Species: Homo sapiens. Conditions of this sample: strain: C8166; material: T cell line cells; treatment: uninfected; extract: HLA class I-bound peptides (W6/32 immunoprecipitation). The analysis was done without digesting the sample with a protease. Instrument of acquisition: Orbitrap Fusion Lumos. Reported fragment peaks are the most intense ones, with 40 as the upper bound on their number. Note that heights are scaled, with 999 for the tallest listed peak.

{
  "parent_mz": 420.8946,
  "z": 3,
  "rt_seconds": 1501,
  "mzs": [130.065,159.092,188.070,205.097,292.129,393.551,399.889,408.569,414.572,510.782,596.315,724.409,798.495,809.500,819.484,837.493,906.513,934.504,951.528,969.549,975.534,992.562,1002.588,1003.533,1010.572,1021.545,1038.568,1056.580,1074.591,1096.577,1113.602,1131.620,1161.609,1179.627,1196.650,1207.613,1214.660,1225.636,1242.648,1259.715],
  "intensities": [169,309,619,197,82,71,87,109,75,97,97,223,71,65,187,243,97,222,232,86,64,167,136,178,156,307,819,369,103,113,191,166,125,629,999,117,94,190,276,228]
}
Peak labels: b9-18 (1038.568), b9 (1056.580), imm(W) (159.092), b7-18 (837.493), b8-18 (951.528), b6-18 (724.409), y1 (205.097), y9 (1131.620), y8 (1002.588), b5-18 (596.315), b8 (969.549), y2 (292.129)
Likeliest peptide: EEARKKINSW
Chance of being right: 90%
Theoretical neutral mass: 1259.6622 Da
Precursor mass error: -0.2 ppm
Intensity explained: 34%
Backbone bonds with an ion: 4 of 9
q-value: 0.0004
Source protein: Plasminogen activator inhibitor 2 (SERPINB2, P05120)
Residues: 163-172
Organism: Homo sapiens
Residues the ladder does not order: A3-N8